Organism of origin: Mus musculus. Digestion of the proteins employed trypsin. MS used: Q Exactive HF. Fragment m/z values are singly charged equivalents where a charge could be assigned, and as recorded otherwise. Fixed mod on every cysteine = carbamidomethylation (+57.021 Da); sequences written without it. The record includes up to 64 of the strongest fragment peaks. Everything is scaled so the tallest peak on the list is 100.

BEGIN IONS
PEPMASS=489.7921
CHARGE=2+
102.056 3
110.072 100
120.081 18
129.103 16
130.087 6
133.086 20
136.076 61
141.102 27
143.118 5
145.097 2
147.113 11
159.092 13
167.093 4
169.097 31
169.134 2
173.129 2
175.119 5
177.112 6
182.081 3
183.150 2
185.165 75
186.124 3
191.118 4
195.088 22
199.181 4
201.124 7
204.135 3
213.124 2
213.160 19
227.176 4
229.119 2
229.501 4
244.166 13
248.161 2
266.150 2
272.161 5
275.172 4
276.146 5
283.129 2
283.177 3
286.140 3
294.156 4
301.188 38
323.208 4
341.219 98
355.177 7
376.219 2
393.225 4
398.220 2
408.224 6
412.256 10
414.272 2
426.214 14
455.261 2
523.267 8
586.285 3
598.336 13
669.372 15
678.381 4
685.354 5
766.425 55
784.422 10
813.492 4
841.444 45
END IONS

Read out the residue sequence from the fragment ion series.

In neutral form, the 2+ precursor at m/z 489.7921 has a mass of 977.570 Da.

y ions in order from the C-terminus, measured from water plus a proton (19.018):
y1 147.113: +128.095 = K
y2 244.166: +97.053 = P
y3 341.219: +97.053 = P
y4 412.256: +71.037 = A
y5 598.336: +186.080 = W
y6 669.372: +71.036 = A
y7 766.425: +97.053 = P
Beyond the last y ion, up to the whole peptide (MH+): 212.15 = possibly L/I + V (order not shown)

From these steps alone: (212.15 Da)PAWAPPK.

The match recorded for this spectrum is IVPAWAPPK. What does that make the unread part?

212.15: IV, 212.152 by calculation
Calculated mass 977.570 Da; observed 977.570 Da.

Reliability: very high, 99%
Explained peaks: 129.103: y1-H2O, 130.087: y1-NH3, 147.113: y1, 159.092: Imm-W, 185.165: a2, 213.160: b2, 244.166: y2, 266.150: internal APP, 323.208: y3-H2O, 341.219: y3, 355.177: internal PAW, 412.256: y4, 426.214: internal PAWA, 523.267: internal PAWAP, 598.336: y5, 669.372: y6, 766.425: y7